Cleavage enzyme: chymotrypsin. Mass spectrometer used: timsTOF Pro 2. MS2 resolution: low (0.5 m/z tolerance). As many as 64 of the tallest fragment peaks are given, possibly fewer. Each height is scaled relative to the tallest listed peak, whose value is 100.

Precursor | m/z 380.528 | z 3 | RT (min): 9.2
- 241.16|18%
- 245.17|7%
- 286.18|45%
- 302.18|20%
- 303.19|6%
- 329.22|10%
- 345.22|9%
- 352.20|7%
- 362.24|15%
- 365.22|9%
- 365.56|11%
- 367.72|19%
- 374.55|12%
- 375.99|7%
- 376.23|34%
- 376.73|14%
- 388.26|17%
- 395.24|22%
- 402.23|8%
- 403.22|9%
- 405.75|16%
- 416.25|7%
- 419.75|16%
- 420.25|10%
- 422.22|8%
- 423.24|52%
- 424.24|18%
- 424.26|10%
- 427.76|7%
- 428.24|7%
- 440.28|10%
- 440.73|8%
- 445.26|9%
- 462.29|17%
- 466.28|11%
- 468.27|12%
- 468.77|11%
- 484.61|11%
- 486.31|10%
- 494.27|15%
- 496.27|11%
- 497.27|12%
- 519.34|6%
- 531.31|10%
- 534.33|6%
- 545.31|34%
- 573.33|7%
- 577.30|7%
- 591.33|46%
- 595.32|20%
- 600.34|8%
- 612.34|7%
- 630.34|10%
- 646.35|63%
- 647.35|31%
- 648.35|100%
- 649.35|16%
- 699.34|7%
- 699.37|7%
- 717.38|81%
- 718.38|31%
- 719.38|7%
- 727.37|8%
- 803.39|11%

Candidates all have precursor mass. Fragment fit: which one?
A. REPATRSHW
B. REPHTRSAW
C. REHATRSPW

Candidate C. The b and y ion matches total 3 for A, 4 for B and 12 for C.

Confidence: 99%
Identified fragments: y2 (302.18), y4 (545.31), y5 (646.35), y6 (717.38), y7²⁺ (427.76), b2 (286.18), b3 (423.24), b4 (494.27), b5 (595.32), b6²⁺ (376.23), b7²⁺ (419.75), b8²⁺ (468.27), y6-H2O (699.34), b5-H2O (577.30), a3 (395.24), precursor-H2O³⁺ (374.55), b3 13C (424.24), y5 13C (647.35), y6 13C (718.38)